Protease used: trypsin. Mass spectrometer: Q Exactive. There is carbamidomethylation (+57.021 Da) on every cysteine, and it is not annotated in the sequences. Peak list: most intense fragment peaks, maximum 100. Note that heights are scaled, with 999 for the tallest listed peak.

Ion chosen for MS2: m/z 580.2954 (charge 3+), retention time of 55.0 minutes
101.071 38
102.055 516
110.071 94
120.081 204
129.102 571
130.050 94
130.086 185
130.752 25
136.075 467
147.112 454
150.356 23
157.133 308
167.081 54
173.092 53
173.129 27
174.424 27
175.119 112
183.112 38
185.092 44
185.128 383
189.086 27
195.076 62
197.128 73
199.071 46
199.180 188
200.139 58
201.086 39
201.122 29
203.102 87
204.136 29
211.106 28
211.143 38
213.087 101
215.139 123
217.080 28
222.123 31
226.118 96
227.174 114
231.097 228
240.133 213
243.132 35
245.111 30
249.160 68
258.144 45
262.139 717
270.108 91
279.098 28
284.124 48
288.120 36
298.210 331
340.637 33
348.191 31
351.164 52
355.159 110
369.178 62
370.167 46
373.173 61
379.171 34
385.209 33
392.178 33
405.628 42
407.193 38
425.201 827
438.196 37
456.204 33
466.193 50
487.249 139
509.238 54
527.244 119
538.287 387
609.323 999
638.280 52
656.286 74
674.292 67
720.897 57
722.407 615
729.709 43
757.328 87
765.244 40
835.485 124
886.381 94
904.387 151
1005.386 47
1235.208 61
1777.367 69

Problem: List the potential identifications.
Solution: EKDTAETEIIALYDK
Probability: 99%

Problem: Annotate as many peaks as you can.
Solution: 102.055 [a1], 129.102 [y1-18], 130.086 [y1-17], 136.075 [imm. Y], 147.112 [y1], 157.133 [int IA-28], 173.092 [int TA], 185.128 [int IA], 189.086 [int DT-28], 199.071 [int DT-18], 199.180 [int II-28], 201.086 [int AE], 203.102 [int ET-28], 213.087 [int ET-18], 215.139 [int EI-28], 217.080 [int DT], 227.174 [int II], 231.097 [int ET], 240.133 [b2-18], 243.132 [int EI], 245.111 [y2-17], 258.144 [b2], 262.139 [y2], 270.108 [int DTA-18], 279.098 [int YD], 288.120 [int DTA], 298.210 [int IIA], 348.191 [int ALY], 355.159 [b3-18], 373.173 [b3], 379.171 [b7-18^2+], 392.178 [int LYD], 407.193 [y3-18], 425.201 [y3], 456.204 [b4-18], 509.238 [b9^2+], 527.244 [b5-18], 538.287 [y4], 609.323 [y5], 656.286 [b6-18], 674.292 [b6], 722.407 [y6], 757.328 [b7-18], 835.485 [y7], 886.381 [b8-18], 904.387 [b8]

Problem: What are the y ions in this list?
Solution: y1, y2, y3, y4, y5, y6 and y7.